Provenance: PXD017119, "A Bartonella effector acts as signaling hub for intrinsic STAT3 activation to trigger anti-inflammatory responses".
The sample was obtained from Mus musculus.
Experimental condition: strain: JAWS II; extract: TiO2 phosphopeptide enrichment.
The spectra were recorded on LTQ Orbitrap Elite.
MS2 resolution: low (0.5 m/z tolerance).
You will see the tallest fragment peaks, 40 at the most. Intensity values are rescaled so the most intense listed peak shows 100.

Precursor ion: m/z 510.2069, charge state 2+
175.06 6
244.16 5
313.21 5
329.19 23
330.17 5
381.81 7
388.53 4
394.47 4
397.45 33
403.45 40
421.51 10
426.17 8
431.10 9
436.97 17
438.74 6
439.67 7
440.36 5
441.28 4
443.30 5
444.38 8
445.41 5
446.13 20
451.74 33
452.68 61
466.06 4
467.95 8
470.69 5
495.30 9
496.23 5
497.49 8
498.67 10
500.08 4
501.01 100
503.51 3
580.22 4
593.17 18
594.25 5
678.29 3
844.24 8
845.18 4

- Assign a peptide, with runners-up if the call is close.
  #1 SRS[+79.9663]LS[+79.9663]PGR: fairly confident

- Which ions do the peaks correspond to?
  y1+ 175.06
b2+ 244.16
b3-H3PO4+ 313.21
y3+ 329.19
b4-H3PO4+ 426.17
parent-H2O++ 501.01
b5-H3PO4+ 593.17
b5-H3PO4+ M+1 594.25
y6-H3PO4+ 678.29